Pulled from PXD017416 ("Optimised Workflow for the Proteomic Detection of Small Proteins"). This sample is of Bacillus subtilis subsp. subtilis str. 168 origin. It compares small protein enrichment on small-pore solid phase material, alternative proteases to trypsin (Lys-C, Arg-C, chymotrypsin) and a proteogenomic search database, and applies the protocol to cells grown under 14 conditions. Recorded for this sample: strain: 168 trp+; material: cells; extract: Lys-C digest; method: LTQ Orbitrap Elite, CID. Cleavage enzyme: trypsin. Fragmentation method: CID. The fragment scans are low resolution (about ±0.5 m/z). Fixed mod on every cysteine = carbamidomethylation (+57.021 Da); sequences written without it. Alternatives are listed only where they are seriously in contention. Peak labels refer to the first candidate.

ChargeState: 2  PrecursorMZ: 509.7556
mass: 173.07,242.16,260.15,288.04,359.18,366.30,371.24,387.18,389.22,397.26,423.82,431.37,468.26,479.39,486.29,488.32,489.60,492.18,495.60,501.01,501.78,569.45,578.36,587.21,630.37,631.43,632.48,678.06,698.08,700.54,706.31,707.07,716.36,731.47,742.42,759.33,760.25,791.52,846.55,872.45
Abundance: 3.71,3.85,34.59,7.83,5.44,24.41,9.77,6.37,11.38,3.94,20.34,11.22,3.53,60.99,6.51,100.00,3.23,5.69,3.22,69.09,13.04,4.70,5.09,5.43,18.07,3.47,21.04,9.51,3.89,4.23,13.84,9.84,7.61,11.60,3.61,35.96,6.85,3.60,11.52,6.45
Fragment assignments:
y3: 389.22
y5: 632.48
y6: 731.47
y6(2+): 366.30
y7: 846.55
y7(2+): 423.82
b1: 173.07
b2: 288.04
b3: 387.18
b5: 630.37
b6: 759.33
b7: 872.45
y2-H2O: 242.16
y4-H2O: 486.29
b6-NH3: 742.42
a3: 359.18
y2 or a2: 260.15
y3-H2O or b6-H2O(2+): 371.24
p-H2O(2+): 501.01
b5+i: 631.43
b6+i: 760.25
Best hit: [Carbamyl]-EDVKDELK (probable)
Formula: C42H71N11O18
Mass error: -1.2 ppm
Backbone bonds with an ion: 6 of 7
Residues the ladder does not order: K4-D5